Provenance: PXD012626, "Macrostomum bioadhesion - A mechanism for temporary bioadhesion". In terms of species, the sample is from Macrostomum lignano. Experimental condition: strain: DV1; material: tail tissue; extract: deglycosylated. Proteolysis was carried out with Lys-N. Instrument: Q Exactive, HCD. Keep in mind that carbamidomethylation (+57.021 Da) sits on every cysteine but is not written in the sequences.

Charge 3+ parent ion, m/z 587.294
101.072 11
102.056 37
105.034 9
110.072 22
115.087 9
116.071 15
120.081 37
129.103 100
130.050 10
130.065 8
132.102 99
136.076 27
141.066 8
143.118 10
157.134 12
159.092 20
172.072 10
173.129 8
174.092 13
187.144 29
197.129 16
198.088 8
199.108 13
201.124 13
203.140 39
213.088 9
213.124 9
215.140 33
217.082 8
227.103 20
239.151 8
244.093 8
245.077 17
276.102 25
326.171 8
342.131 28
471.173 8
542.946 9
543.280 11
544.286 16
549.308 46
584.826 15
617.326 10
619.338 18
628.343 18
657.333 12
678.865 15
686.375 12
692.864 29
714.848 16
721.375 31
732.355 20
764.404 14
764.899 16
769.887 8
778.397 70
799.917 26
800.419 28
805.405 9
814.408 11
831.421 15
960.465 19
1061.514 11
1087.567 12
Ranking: {"KSIDEIKSADPEDEAL": "probable"}
PTMs: none
Formula: C74H122N18O31
Calculated monoisotopic mass: 1758.8523 Da
Bonds covered: 6 of 15
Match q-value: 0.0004
Source protein: Rho GDP-dissociation inhibitor 3 (A0A1I8HRT4)
Interpreted peaks:
immonium E 102.06
y1 132.10
b2-NH3 199.11
y2 203.14
b10^2 544.29
b12^2 657.33
b6 686.38
b13^2 714.85
b10 1087.57